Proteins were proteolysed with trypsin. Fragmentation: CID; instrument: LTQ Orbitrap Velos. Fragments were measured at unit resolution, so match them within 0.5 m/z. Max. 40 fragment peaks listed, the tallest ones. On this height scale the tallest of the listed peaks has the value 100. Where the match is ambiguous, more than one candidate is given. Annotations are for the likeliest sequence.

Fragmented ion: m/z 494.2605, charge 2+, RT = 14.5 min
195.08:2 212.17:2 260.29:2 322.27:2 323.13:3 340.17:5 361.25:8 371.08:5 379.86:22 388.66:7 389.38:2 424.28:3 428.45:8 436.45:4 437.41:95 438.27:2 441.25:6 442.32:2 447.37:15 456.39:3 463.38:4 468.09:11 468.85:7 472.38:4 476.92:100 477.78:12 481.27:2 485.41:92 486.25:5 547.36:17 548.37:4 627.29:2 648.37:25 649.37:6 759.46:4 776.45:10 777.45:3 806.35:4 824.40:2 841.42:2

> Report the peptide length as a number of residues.
Peptide length = 9 residues.

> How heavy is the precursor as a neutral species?
By the relation M = (m/z − 1.00728) × 2, M is 986.506 Da.

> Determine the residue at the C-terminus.
K, lysine.

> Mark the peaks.
437.41: y8++
485.41: prec-H2O++
648.37: y6
379.86: y7-H2O++
547.36: y5
776.45: y7
428.45: y8-H2O++
361.25: y3
649.37: y6 iso1
441.25: b4
340.17: b3
759.46: y7-NH3
472.38: y4-H2O
548.37: y5 iso1
424.28: b4-NH3
323.13: b3-NH3
777.45: y7 iso1
824.40: b8-NH3
322.27: b3-H2O
195.08: b2-NH3
212.17: b2
481.27: b5-NH3
627.29: b6
841.42: b8
260.29: y2
442.32: b4 iso1

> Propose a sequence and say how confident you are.
- NPQTGETIK, near certain, 99%

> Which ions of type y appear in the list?
y2, y3, y5, y6, y7 and y8.

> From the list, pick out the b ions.
b2, b3, b4, b6 and b8.

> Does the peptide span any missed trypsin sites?
It has none.